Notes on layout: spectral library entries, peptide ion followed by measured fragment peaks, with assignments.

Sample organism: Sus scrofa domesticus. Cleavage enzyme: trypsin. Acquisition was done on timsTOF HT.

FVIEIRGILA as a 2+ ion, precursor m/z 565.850
219.07/0.05
243.13/0.04
305.12/0.04
325.11/0.03
339.20/0.04
339.67/0.07
366.67/0.05
371.22/0.03 = b6-NH3^2
387.86/0.06
408.24/0.05 = b7^2
414.15/0.04
422.20/0.04
424.21/0.05
450.79/0.08
507.55/0.13
515.21/0.04
524.31/0.05
539.28/0.09
541.99/0.10
549.27/0.15
575.35/0.04
579.32/0.13
586.28/0.05
600.25/0.05
612.40/0.04
613.99/0.05
642.43/0.19 = y6
654.42/0.07
655.29/0.04
660.40/0.05
661.83/0.06
682.43/0.10
693.45/0.06
699.41/0.05
703.35/0.03
713.73/0.08
730.36/0.11
751.35/0.04
758.46/0.05 = b6
767.52/0.07
770.30/0.04
771.47/0.35 = y7
788.02/0.09
793.50/0.03
813.55/0.04
825.40/0.04
827.50/0.03
833.40/0.04
839.40/0.07
845.47/0.10
849.29/0.03
863.50/0.03
884.56/1.00 = y8
894.45/0.04
899.35/0.04
940.52/0.03
944.53/0.04
948.56/0.04
979.52/0.04
983.62/0.21 = y9
1013.57/0.17
1041.75/0.06
1095.64/0.08
1139.63/0.06
Conf.: high, 99%